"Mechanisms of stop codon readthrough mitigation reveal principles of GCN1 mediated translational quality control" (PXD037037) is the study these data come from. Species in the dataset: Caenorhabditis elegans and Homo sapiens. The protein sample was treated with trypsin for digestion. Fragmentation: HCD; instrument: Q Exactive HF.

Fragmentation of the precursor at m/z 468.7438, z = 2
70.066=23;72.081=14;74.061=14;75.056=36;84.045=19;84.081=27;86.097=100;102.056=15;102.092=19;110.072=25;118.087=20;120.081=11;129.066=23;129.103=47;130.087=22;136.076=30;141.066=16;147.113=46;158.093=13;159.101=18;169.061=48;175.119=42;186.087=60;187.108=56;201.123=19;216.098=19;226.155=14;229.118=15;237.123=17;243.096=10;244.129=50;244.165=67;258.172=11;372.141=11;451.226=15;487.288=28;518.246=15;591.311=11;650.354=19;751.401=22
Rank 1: GQTYGK[Carboxymethyl]PK
Confidence in the match: 75%
Measured neutral mass: 935.473 Da
Ion assignments: 147.113 = y1 +K, 244.165 = y2 +P, 487.288 = y4 +GK[Carboxymethyl], 650.354 = y5 +Y, 751.401 = y6 +T, 186.087 = b2 +GQ, 129.103 = y1-H2O, 130.087 = y1-NH3, 226.155 = y2-H2O, 169.061 = b2-NH3, 158.093 = a2, 70.066 = imm P, 74.061 = imm T, 84.045 = imm Q-NH3, 84.081 = imm K-NH3, 136.076 = imm Y